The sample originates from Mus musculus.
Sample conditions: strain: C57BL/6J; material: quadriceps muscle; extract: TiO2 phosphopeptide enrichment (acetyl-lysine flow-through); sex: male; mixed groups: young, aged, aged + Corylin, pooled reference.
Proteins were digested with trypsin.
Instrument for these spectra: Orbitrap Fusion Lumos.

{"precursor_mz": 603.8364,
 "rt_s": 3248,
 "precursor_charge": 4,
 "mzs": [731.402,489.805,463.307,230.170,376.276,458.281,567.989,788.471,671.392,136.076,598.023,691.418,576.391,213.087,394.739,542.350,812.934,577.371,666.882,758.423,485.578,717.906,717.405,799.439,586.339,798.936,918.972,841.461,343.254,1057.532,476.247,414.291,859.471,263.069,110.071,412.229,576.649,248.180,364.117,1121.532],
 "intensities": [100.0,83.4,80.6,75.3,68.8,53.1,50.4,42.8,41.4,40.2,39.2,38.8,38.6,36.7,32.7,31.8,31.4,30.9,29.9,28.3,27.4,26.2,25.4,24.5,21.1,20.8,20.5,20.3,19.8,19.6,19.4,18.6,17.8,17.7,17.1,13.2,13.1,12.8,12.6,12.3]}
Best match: [TMT6plex]-LN[Deamidated]YK[TMT6plex]PQEEYPDLSK[TMT6plex]
Match confidence: 99%
Mass error: -1.2 ppm; Explained intensity: 59%; Protein match: Creatine kinase M-type (Ckm, P07310); Organism: Mus musculus; Order taken from the database: Y3-K4, P5-E7
Peak annotations:
ion	m/z
Y immonium	136.076
internal-PD	213.087
cleaved tag	230.170
b1	343.254
y1	376.276
y5^2+	394.739
b2	458.281
y2	463.307
b4^2+	489.805
y3	576.391
b7^2+	666.882
y4	691.418
b8^2+	731.402
y5	788.471
b9^2+	812.934
b11^2+	918.972